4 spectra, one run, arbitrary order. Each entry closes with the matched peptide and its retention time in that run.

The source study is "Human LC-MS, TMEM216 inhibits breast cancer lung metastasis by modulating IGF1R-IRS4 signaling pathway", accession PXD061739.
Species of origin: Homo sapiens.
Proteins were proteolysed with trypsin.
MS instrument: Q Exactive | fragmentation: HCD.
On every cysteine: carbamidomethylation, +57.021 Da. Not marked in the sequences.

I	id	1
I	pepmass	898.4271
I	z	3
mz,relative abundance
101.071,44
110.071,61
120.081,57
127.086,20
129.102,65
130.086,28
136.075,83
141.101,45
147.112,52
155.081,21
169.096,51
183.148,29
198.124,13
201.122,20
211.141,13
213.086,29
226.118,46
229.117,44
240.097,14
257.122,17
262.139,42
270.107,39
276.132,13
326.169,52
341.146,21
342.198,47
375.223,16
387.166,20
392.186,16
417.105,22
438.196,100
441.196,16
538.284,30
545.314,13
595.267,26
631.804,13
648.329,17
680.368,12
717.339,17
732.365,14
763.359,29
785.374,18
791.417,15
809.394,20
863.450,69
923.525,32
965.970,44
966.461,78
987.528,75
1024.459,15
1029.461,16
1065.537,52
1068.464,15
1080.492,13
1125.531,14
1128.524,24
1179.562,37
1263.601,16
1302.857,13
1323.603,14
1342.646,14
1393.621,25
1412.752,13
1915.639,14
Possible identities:
1. PAGPDPLDPTDLNGAHFDPEVYLDK - confident, 99%
Peak identities: 110.071 Imm-H | 120.081 Imm-F | 127.086 GP-CO internal | 129.102 y1-H2O | 130.086 y1-NH3 | 136.075 Imm-Y | 141.101 a2 | 147.112 y1 | 155.081 GP internal | 169.096 b2 | 183.148 PL-CO internal | 198.124 a3 | 201.122 LD-CO internal | 211.141 PL internal | 213.086 PD internal | 226.118 b3 | 229.117 LD internal | 262.139 y2 | 270.107 GPD internal | 326.169 DPL internal | 341.146 AGPD internal | 375.223 y3 | 438.196 b5 | 441.196 DPLD internal | 538.284 y4 | 631.804 y10^2 | 648.329 b7 | 717.339 PEVYLD internal | 763.359 b8 | 809.394 y14^2 | 863.450 y7 | 965.970 y17^2 | 1125.531 y9 | 1128.524 y20^2
Elution time: 48.2 minutes

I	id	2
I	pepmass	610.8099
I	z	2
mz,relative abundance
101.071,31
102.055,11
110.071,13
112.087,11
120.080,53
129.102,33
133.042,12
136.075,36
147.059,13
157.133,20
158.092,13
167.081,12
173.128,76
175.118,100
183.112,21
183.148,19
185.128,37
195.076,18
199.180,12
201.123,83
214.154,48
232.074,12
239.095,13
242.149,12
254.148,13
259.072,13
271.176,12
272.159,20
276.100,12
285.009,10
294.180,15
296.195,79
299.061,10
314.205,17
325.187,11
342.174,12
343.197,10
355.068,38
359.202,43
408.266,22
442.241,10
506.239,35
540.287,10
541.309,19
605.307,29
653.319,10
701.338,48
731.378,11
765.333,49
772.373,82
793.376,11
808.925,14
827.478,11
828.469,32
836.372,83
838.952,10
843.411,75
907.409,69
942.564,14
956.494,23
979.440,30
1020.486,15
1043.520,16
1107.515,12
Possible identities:
1. LSLAACVM[Oxidation]PSR - confident, 99%
Peak identities: 112.087 Imm-R-NH3 | 133.042 Imm-C(cam) | 157.133 LA-CO internal | 158.092 y1-NH3 | 173.128 a2 | 175.118 y1 | 183.112 b2-H2O | 185.128 LA internal | 201.123 b2 | 232.074 AC internal | 254.148 SLA-H2O internal | 272.159 SLA internal | 296.195 b3-H2O | 314.205 b3 | 342.174 y3-NH3 | 343.197 SLAA internal | 359.202 y3 | 442.241 y4-CH4SO | 506.239 y4 | 541.309 y5-CH4SO | 605.307 y5 | 701.338 y6-CH4SO | 765.333 y6 | 772.373 y7-CH4SO | 836.372 y7 | 843.411 y8-CH4SO | 907.409 y8 | 956.494 y9-CH4SO | 1020.486 y9 | 1043.520 y10-CH4SO | 1107.515 y10
Elution time: 28.8 minutes

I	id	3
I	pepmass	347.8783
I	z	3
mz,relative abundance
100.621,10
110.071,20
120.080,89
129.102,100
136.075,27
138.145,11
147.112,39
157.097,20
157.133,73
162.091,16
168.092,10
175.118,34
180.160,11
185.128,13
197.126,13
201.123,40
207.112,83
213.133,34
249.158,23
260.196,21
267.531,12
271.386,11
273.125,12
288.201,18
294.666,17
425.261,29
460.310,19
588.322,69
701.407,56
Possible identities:
1. ALGVLYHLR - confident, 99%
Peak identities: 110.071 Imm-H | 129.102 GV-CO internal | 136.075 Imm-Y | 157.097 GV internal | 157.133 a2 | 175.118 y1 | 185.128 b2 | 213.133 y3^2 | 288.201 y2 | 294.666 y4^2 | 425.261 y3 | 588.322 y4 | 701.407 y5
Elution time: 32.0 minutes

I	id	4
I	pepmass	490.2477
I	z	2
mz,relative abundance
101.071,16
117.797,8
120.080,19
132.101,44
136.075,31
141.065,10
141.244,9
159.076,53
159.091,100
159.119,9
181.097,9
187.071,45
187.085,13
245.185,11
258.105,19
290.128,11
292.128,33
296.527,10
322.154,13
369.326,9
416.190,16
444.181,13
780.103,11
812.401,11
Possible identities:
1. DAAWYQLL - confident, 98%
Peak identities: 101.071 Imm-Q | 132.101 y1 | 136.075 Imm-Y | 159.076 a2 | 159.091 Imm-W | 187.071 b2 | 245.185 y2 | 258.105 b3 | 292.128 YQ internal | 416.190 a4 | 444.181 b4
Elution time: 50.6 minutes